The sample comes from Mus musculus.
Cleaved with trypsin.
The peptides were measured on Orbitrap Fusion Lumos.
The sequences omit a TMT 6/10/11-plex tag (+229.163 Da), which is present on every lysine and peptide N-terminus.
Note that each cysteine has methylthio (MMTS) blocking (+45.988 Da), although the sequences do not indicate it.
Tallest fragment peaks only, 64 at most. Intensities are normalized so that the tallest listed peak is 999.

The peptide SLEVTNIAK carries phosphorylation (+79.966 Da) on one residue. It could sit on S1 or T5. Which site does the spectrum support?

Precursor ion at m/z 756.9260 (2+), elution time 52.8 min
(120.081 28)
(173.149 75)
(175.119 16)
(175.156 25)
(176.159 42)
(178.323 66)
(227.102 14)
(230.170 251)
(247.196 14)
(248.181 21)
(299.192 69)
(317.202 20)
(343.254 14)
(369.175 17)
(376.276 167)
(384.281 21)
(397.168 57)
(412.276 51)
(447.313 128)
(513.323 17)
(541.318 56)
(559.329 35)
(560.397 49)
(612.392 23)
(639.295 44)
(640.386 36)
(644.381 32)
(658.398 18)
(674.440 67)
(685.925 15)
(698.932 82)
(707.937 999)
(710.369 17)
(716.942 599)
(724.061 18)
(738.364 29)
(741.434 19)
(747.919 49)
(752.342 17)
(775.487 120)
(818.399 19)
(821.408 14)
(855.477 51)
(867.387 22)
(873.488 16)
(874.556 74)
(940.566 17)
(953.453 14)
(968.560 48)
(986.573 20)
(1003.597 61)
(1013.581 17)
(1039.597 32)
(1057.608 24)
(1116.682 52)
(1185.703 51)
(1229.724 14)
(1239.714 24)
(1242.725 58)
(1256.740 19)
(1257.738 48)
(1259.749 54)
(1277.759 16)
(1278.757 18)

ion(s): y5 at 775.487, y6 at 874.556 and y7 at 1003.597 | fits: S1 | does not fit: T5. The site of modification is S1; the peptide is S[Phospho]LEVTNIAK.

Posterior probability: 99%
Identified fragments: 230.17 -> whole tag; 369.18 -> a1; 376.28 -> y1; 397.17 -> b1; 412.28 -> b2-H3PO4; 447.31 -> y2; 541.32 -> b3-H3PO4; 560.40 -> y3; 639.30 -> b3; 640.39 -> b4-H3PO4; 674.44 -> y4; 707.94 -> precursor-H3PO4++; 710.37 -> a4; 738.36 -> b4; 741.43 -> b5-H3PO4; 747.92 -> precursor-H2O++; 775.49 -> y5; 821.41 -> b5-H2O; 855.48 -> b6-H3PO4; 874.56 -> y6; 953.45 -> b6; 968.56 -> b7-H3PO4; 986.57 -> y7-NH3; 1003.60 -> y7; 1039.60 -> b8-H3PO4; 1116.68 -> y8